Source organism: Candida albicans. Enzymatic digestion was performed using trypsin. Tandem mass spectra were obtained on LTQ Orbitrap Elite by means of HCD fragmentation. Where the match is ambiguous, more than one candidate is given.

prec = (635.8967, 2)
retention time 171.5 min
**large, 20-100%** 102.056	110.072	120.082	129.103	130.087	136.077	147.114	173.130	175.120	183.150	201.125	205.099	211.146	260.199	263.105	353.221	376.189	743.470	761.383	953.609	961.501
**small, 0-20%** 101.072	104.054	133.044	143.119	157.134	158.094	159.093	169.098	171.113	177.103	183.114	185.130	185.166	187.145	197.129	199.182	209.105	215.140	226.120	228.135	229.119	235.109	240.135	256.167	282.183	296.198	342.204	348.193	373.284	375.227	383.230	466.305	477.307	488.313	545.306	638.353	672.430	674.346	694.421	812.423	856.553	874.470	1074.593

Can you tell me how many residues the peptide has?
A total of 12 residues.

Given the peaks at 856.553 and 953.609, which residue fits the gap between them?
Subtraction gives 97.056, which matches the residue mass of proline (P) (97.053).

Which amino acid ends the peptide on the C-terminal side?
Lysine, i.e. K.

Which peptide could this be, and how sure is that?
FGIPIAAILDLK (prob. 0.99)

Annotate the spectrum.
immonium F: 120.082
y1-H2O: 129.103
y1-NH3: 130.087
y1: 147.114
a2: 177.103
b2: 205.099
internal IAA: 256.167
y2: 260.199
internal PIA: 282.183
internal ILD: 342.204
internal PIAA: 353.221
y3: 375.227
internal PIAAI: 466.305
y9++: 477.307
y4: 488.313
y6: 672.430
y7: 743.470
y8: 856.553
y9: 953.609

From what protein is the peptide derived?
Mitochondrial pyruvate carrier (CAALFM_C302620CA, A0A1D8PJH2), residues 32 to 43.

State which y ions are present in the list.
y1, y2, y3, y4, y6, y7, y8 and y9.

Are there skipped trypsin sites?
None were missed.

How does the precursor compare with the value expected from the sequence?
The theoretical m/z is 635.8921, which gives an error of +7.2 ppm.